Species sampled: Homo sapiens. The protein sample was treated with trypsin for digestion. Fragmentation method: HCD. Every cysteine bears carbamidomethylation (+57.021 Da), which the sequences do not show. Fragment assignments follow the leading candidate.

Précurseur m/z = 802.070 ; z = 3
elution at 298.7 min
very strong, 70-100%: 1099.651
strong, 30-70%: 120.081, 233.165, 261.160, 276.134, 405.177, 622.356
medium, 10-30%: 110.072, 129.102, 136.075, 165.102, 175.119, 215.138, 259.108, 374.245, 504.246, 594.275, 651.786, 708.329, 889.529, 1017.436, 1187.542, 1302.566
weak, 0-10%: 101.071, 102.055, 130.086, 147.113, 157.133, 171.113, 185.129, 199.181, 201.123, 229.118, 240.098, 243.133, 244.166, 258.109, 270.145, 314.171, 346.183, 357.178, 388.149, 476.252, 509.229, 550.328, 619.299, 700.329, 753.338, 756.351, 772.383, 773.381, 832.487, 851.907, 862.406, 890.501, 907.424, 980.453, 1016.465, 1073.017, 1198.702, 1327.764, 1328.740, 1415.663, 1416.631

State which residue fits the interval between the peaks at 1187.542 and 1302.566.
Peak-to-peak difference 115.024; matches asparagine (N) with deamidation, residue mass 115.027.

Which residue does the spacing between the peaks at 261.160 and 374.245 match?
The match is leucine or isoleucine (L/I): gap 113.085, residue mass 113.084.

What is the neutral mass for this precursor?
By the relation M = (m/z − 1.00728) × 3, M is 2403.188 Da.

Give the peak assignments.
m/z 175.119: y1 +R
m/z 346.183: y3 +NG
m/z 619.299: y5 +CI
m/z 756.351: y6 +H
m/z 1017.436: y8 +TC
m/z 1187.542: y10 +GI
m/z 594.275: y10++
m/z 1302.566: y11 +N(deam)
m/z 651.786: y11++
m/z 1415.663: y12 +I
m/z 708.329: y12++
m/z 851.907: y15++ +STV
m/z 980.453: y17++ +EQ
m/z 261.160: b2 +FI
m/z 374.245: b3 +L
m/z 907.424: y16-NH3++
m/z 772.383: b7-NH3
m/z 233.165: a2
m/z 314.171: int. LAE
m/z 101.071: Imm-Q
m/z 102.055: Imm-E
m/z 110.072: Imm-H
m/z 120.081: Imm-F

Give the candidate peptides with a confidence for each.
1. FILAEQSTVIN(deam)GITCHCINGR (0.90)

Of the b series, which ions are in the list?
b2 and b3.

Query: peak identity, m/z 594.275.
Assignment for m/z 594.275: y10++, i.e. the last 10 residues (GITCHCINGR), charge 2+.